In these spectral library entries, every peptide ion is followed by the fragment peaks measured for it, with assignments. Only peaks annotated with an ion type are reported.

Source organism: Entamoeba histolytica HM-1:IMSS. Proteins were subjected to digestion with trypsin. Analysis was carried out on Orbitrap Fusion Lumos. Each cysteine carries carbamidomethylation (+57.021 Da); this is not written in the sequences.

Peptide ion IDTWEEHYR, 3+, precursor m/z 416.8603
136.076	50	imm(Y)
159.092	100	imm(W)
175.119	33	y1
189.087	17	int DT-CO
201.124	15	a2
217.082	9	int DT
229.118	11	b2
260.139	21	int TW-CO
288.134	12	int TW
301.130	11	int HY
338.182	16	y2
451.693	29	y6-NH3++
460.207	14	y6++
475.241	18	y3
604.283	36	y4
715.313	8	y5-H2O
733.325	77	y5
919.404	25	y6
Reliability: high

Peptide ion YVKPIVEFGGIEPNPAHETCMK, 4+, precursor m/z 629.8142
183.149	26	int PI-CO
201.123	19	int VE-CO
205.097	13	int FG
211.144	16	int PI
212.103	51	int PN
215.139	22	int IE-CO
228.134	25	int GGI
229.118	17	int VE
235.144	50	a2
243.133	17	int IE
262.118	15	int FGG
263.139	16	b2
310.213	16	int PIV
339.239	14	int KPI
438.307	15	int VKPI
439.257	20	int PIVE
487.215	34	y8++
539.232	14	y4
592.763	100	y10++
601.372	22	b5
648.278	64	y11-H2O++
657.284	13	y11++
668.275	18	y5
700.438	26	b6
742.333	15	y13++
770.846	34	y14++
805.332	35	y6
829.481	43	b7
973.422	85	y8
1090.595	14	b10
1184.518	77	y10
Reliability: high

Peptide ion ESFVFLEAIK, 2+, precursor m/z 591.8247
129.102	18	y1-H2O
130.086	12	y1-NH3
147.113	27	y1
189.087	15	a2
199.071	22	b2-H2O
217.082	14	b2
260.197	14	y2
314.171	17	int LEA
331.234	21	y3
346.140	28	b3-H2O
445.208	13	b4-H2O
460.277	19	y4
461.240	32	int FLEA
573.360	33	y5
720.429	100	y6
819.496	32	y7
966.562	15	y8
Reliability: high

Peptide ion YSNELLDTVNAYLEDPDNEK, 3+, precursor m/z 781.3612
186.087	6	int NA
201.124	5	int TV
215.139	5	int EL-CO
223.108	6	a2
243.134	6	int EL
244.093	6	int NE
249.161	9	int YL-CO
277.156	6	int YL
327.130	5	int PDN
331.125	6	int SNE
349.149	7	int NAY
357.178	7	int NEL
390.198	9	y3
444.210	6	int SNEL
456.172	8	int PDNE
494.188	7	b4
585.255	6	y5-NH3
602.278	100	y5
607.272	10	b5
717.304	27	y6
720.356	10	b6
828.335	10	y7-H2O
835.385	5	b7
846.347	42	y7
918.421	7	b8-H2O
936.432	6	b8
959.430	41	y8
1035.495	5	b9
1122.494	22	y9
1193.533	8	y10
1220.575	11	b11
1307.574	9	y11
Reliability: high

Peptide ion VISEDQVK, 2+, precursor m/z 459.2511
101.071	5	imm(Q)
102.055	4	imm(E)
129.102	16	y1-H2O
130.086	7	y1-NH3
147.113	12	y1
183.113	4	int IS-H2O
185.165	99	a2
201.123	8	int IS
213.160	16	b2
217.082	9	int SE
244.093	6	int DQ
246.181	6	y2
332.107	5	int SED
357.212	5	y3-NH3
374.240	6	y3
489.267	9	y4
618.308	5	y5
705.340	100	y6
818.423	17	y7
Reliability: high